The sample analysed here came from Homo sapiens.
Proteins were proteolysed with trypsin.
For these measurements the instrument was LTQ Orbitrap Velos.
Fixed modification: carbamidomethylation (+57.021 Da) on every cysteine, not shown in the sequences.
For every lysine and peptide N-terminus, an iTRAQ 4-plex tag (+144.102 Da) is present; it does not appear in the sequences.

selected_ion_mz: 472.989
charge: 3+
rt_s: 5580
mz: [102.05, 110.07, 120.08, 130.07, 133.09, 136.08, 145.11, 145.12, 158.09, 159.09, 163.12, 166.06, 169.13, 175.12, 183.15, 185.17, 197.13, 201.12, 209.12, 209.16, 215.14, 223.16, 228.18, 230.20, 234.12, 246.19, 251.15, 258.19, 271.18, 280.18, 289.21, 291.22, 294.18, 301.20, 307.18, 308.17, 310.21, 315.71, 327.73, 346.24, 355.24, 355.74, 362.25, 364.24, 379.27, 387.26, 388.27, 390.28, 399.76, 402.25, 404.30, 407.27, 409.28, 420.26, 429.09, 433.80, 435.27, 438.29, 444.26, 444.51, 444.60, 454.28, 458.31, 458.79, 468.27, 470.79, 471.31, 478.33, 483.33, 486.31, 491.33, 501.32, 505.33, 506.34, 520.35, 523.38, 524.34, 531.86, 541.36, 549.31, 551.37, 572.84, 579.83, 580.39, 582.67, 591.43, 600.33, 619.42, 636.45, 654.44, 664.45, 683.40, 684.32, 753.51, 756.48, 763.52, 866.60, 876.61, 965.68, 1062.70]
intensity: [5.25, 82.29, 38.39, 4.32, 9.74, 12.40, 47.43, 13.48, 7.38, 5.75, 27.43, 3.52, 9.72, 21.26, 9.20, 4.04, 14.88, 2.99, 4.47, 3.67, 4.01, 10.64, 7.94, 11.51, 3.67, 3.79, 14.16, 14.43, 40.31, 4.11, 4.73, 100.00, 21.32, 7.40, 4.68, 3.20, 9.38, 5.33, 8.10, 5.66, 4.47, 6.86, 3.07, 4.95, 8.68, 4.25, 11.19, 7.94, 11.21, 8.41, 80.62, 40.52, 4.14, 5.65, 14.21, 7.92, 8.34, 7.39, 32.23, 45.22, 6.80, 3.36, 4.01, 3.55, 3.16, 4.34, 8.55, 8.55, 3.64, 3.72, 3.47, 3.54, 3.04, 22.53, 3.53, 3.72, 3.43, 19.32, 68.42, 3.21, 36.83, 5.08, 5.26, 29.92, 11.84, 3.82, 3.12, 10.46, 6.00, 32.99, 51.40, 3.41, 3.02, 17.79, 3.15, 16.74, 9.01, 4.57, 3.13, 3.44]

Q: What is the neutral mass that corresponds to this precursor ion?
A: 1415.945 Da; that is (m/z − 1.00728) times 3.

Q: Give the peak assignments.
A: 291.22 [y1]; 404.30 [y2]; 541.36 [y3]; 271.18 [y3²⁺]; 654.44 [y4]; 327.73 [y4²⁺]; 753.51 [y5]; 866.60 [y6]; 433.80 [y6²⁺]; 965.68 [y7]; 483.33 [y7²⁺]; 1062.70 [y8]; 531.86 [y8²⁺]; 580.39 [y9²⁺]; 387.26 [y9³⁺]; 258.19 [b1]; 355.24 [b2]; 551.37 [b4]; 664.45 [b5]; 763.52 [b6]; 876.61 [b7]; 524.34 [y3-NH3]; 230.20 [a1]; 169.13 [int(PV-CO)]; 197.13 [int(PV)]; 223.16 [int(LH-CO)]; 251.15 [int(LH)]; 294.18 [int(PPV)]; 310.21 [int(PVL)]; 364.24 [int(LHL)]; 407.27 [int(PPVL)]; 409.28 [int(PVLV)]; 506.34 [int(PPVLV)]; 619.42 [int(PPVLVL)]; 110.07 [immonium H]

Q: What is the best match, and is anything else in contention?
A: LPPVLVLHLK
Chance of being right: 0.99
Other contenders: none close